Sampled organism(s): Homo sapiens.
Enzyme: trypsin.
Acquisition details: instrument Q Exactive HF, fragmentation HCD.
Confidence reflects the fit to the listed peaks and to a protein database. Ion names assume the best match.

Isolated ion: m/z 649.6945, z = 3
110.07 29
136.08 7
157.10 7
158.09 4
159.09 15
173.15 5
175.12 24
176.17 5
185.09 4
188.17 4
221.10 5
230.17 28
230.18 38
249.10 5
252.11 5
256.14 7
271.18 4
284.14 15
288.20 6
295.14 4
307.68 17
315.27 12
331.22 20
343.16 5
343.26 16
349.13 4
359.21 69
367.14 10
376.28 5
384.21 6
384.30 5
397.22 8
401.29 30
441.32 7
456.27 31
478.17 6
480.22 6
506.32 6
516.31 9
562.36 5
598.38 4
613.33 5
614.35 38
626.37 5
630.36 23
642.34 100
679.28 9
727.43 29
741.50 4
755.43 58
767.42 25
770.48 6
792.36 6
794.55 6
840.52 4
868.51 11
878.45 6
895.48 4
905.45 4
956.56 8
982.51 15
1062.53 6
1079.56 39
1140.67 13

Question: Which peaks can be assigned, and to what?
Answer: imm(H) (110.07), int. PS-28 (157.10), y1-17 (158.09), imm(W) (159.09), y1 (175.12), int. PS (185.09), whole tag (230.17), int. HN (252.11), int. PW-28 (256.14), y2-17 (271.18), int. PW (284.14), y2 (288.20), a1 (331.22), int. NDI (343.16), b1 (359.21), int. HND (367.14), y6^2+ (384.21), int. PWL (397.22), y3 (401.29), b2 (456.27), int. HNDI (480.22), y4 (516.31), y5-17 (613.33), a3 (614.35), y5 (630.36), b3 (642.34), int. PSQHND (679.28), a4 (727.43), b4 (755.43), y6 (767.42), a5 (840.52), b5 (868.51), y7-17 (878.45), y7 (895.48), y8 (982.51), y9-17 (1062.53), y9 (1079.56)

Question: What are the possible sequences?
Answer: (+229.16)-EPWLLPSQHNDIIR
Est. probability: 0.99
Alternatives: none in contention

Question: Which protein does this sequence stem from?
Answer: Neutral alpha-glucosidase AB (GANAB, Q14697), residues 685 to 698.